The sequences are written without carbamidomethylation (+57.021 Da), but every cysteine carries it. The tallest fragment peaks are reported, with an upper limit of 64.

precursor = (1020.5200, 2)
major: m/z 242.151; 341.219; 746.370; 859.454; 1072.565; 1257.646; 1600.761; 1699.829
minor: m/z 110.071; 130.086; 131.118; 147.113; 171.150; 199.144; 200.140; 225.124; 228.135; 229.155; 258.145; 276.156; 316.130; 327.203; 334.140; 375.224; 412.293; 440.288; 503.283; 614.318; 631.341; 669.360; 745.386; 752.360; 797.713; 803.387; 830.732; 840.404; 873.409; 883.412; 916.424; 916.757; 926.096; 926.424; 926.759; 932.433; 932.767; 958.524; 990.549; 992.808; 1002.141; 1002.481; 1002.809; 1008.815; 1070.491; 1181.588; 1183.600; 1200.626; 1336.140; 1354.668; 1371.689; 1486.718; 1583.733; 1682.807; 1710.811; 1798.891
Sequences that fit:
- IQVVNDNGQNVLDQQVQ[Deamidated]K: 0.99
Modified residues: deamidation on Q17
Molecular formula: C85H142N26O32
Calculated mass: 2039.0283 Da
Precursor mass error: -1.4 ppm
Bond coverage: 16 of 17
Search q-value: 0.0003
Neutral mass: 2039.025 Da
Stretches of unproven order: I1-Q2
Peak assignments:
147.11 → y(1)
276.16 → y(2)
375.22 → y(3)
503.28 → y(4)
631.34 → y(5)
746.37 → y(6)
859.45 → y(7)
958.52 → y(8)
1072.57 → y(9)
1200.63 → y(10)
1257.65 → y(11)
1371.69 → y(12)
1486.72 → y(13)
1600.76 → y(14)
1699.83 → y(15)
1798.89 → y(16)
242.15 → b(2)
341.22 → b(3)
440.29 → b(4)
669.36 → b(6)
1181.59 → b(11)
130.09 → y(1)-NH3
258.15 → y(2)-H2O
614.32 → y(5)-NH3
1183.60 → y(10)-NH3
1354.67 → y(12)-NH3
1583.73 → y(14)-NH3
1682.81 → y(15)-NH3
225.12 → b(2)-NH3
412.29 → a(4)
171.15 → int VV-CO
199.14 → int VV
200.14 → int QV-CO
228.14 → int QV
327.20 → int QVV

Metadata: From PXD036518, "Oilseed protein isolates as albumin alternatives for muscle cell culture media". Protein cleavage by trypsin. Mass spectrometer Orbitrap Exploris 480, fragmentation HCD.